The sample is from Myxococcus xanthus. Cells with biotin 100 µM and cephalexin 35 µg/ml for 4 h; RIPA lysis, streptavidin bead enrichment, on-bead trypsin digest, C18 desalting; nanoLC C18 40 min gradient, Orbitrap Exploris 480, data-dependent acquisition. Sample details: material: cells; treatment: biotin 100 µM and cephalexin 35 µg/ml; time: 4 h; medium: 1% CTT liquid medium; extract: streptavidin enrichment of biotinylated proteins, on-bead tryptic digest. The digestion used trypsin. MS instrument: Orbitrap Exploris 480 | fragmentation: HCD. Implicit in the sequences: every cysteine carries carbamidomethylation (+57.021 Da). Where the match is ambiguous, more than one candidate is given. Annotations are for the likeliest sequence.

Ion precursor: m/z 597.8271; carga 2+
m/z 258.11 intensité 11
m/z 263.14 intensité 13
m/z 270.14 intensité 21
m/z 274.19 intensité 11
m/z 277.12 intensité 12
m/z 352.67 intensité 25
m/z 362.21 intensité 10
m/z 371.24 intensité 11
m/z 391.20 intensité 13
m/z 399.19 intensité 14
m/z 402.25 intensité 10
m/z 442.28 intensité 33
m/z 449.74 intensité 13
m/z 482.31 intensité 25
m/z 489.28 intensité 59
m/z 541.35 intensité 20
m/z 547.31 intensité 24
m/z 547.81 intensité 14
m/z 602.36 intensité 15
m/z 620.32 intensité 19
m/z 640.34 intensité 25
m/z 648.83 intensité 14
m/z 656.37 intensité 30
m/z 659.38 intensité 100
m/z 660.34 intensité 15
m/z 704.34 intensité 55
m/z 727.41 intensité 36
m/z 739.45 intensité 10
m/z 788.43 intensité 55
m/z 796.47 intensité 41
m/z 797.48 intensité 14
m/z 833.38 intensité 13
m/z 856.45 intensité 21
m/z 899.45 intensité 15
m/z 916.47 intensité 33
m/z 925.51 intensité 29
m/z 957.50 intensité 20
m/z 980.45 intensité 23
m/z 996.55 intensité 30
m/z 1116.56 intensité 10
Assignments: 482.31 (y4), 739.45 (y7 +GSI), 796.47 (y8 +G), 925.51 (y9 +E), 996.55 (y10 +A), 270.14 (b3 +TPA), 399.19 (b4 +E), 258.11 (int AEG)
Sequences that fit:
- TPAEGGSIPLPR | high
Modified residues: none
Chemical formula: C52H87N15O17
Monoisotopic mass: 1193.6404 Da
Backbone bonds with an ion: 5 of 11
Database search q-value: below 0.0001
From protein: DUF4388 domain-containing protein (HNV28_31750, A0A7Y4MUN7)
Residues: 82-93
Taxon: Myxococcus xanthus
Observed mass: 1193.640 Da
Looks chimeric with: YVQSSIAEQEGLSQVR, 3+, precursor 598.64. Ions: 263.14 (b2), 274.19 (y2), 391.20 (b3), 402.25 (y3), 489.28 (y4), 602.36 (y5), 659.38 (y6), 788.43 (y7), 1116.56 (y10)